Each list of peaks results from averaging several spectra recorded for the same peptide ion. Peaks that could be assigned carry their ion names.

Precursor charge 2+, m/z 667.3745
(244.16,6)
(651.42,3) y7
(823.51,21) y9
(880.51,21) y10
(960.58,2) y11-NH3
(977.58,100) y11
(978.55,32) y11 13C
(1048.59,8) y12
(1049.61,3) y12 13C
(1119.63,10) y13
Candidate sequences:
1. LTAAPGN(deam)GASIGGL(+6)K (0.90)
Chemical formula: C51[13C]6H98N16O20
Bonds covered: 6 of 14
Source protein: Phosphoglucomutase (pgm, P36938)
Position in protein: 482-496
Species: Escherichia coli

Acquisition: Source organism: Escherichia coli. Fragmented by HCD. Fragments were measured at unit resolution, so match them within 0.5 m/z.